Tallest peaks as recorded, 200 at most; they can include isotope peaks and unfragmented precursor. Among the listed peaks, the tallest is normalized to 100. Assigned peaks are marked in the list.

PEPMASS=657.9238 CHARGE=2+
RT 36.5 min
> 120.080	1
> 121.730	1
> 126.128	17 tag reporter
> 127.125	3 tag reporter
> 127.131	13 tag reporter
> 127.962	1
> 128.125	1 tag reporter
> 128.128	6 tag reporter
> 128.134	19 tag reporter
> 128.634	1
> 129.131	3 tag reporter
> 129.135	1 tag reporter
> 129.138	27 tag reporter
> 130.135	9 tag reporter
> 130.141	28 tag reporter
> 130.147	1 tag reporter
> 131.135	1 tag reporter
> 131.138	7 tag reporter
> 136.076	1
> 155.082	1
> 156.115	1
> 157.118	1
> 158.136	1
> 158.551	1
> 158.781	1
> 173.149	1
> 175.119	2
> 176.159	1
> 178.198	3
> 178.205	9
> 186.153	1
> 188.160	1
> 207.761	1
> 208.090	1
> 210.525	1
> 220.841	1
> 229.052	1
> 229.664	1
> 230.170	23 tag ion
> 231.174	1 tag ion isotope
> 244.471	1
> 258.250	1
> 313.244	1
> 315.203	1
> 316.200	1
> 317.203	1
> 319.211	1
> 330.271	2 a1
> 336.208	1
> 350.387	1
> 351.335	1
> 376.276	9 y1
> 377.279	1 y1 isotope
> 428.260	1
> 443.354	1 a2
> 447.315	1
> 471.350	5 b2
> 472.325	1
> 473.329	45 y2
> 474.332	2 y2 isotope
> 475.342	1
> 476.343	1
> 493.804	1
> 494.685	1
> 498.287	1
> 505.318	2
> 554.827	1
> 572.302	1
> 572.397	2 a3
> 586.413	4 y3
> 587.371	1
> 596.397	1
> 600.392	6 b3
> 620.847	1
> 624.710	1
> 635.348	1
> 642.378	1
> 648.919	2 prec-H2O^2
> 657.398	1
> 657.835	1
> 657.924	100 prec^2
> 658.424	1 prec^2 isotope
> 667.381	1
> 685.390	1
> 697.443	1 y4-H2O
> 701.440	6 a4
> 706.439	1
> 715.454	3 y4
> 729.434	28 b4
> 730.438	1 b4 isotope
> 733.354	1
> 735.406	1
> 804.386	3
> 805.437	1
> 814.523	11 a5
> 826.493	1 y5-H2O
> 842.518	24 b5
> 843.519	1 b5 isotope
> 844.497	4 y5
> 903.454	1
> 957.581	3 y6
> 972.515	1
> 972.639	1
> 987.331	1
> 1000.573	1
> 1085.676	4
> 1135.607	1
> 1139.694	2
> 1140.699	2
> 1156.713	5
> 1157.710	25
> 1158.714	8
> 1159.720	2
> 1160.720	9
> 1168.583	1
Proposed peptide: K(tmt)LEEIPK(tmt)
How sure: 0.85
Other candidates: (tmt)-KLEEIPK(tmt) (0.05)
The peaks do not settle the modification site.
Modified residues: a TMT 6/10/11-plex tag on K1 and a TMT 6/10/11-plex tag on K7
Formula: C55[13C]8H109N11[15N]2O16
Precursor mass error: +0.5 ppm
Cleavages seen: 6 of 6
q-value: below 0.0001
Species: Mus musculus
Residues whose order the peaks leave open: none

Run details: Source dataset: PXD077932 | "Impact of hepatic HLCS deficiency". The sample originates from Mus musculus. The sample: run type: fraction series; material: liver; genotype: Hlcs floxed; time: 24 h fasted; tmt mix: eGFP-injected control and iCre-injected Hlcs liver knockout; fraction: 13. Proteins were proteolysed with trypsin. MS2 spectra: HCD, acquired on Orbitrap Fusion Lumos.